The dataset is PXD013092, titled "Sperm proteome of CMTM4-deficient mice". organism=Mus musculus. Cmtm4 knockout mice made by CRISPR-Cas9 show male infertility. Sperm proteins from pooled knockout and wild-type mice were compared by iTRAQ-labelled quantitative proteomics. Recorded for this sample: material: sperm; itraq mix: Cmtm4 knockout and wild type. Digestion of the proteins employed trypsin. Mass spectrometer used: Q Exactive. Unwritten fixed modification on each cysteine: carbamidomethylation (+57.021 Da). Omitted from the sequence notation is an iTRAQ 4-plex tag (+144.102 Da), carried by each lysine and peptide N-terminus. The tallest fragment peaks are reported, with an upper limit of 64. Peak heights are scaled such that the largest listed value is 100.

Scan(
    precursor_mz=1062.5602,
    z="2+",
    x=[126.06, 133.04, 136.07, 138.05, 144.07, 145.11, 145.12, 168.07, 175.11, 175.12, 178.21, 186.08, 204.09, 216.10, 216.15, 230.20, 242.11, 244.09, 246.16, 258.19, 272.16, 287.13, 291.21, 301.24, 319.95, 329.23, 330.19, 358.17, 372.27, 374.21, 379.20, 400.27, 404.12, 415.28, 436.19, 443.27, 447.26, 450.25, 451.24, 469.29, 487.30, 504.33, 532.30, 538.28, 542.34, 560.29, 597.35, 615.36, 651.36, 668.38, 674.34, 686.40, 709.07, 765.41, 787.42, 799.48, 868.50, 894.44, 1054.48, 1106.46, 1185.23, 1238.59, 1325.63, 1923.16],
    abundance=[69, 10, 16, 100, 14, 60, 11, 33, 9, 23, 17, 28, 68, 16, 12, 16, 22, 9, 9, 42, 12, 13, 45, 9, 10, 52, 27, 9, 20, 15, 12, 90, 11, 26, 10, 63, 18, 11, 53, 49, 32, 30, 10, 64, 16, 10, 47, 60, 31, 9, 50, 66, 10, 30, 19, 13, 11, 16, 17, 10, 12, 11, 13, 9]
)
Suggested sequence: IAASQAISALCENLSCK, 90%
Theoretical neutral mass: 2123.0958 Da
Precursor error: +4.7 ppm
Backbone bonds with an ion: 15 of 16
Organism: Mus musculus
Neutral mass: 2123.106 Da
Peaks accounted for: {"imm(C(cam))": 133.04, "intact tag": 145.11, "internal SQ": 216.10, "a1+": 230.20, "internal EN": 244.09, "b1+": 258.19, "internal AIS": 272.16, "internal ASQ": 287.13, "y1+": 291.21, "a2+": 301.24, "b2+": 329.23, "internal AASQ": 358.17, "a3+": 372.27, "b3+": 400.27, "internal CEN": 404.12, "y2+": 451.24, "b4-H2O+": 469.29, "b4+": 487.30, "y3+": 538.28, "b5-H2O+": 597.35, "b5+": 615.36, "y4+": 651.36, "b6-H2O+": 668.38, "b6+": 686.40, "y5+": 765.41, "b7+": 799.48, "b8-H2O+": 868.50, "y6+": 894.44, "y7+": 1054.48, "y9+": 1238.59, "y10+": 1325.63}